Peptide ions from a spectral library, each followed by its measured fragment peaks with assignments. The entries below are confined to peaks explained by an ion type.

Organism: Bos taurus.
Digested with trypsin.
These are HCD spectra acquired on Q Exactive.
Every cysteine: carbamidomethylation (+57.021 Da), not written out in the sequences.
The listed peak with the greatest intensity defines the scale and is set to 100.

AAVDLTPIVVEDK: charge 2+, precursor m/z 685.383
143.08 <24> "b2" | 147.11 <20> "y1" | 187.11 <15> "internal VD-CO" | 197.13 <16> "internal LT-H2O"
201.12 <13> "internal DL-CO" | 215.10 <11> "internal VD" | 215.14 <14> "internal LT" | 229.12 <10> "internal DL"
242.15 <13> "b3" | 310.21 <15> "internal PIV" | 357.18 <21> "b4" | 472.24 <10> "y4-H2O"
490.25 <19> "y4" | 589.32 <16> "y5" | 653.35 <10> "internal PIVVED" | 799.46 <100> "y7"
900.51 <64> "y8" | 1128.62 <47> "y10"
Assignment confidence: 99%

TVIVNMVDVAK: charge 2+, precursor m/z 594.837
147.11 <10> "y1" | 173.13 <100> "a2" | 201.12 <63> "b2" | 314.21 <17> "b3"
432.25 <12> "y4" | 662.36 <17> "y6" | 776.40 <55> "y7" | 875.47 <52> "y8"
988.55 <59> "y9"
Assignment confidence: 99%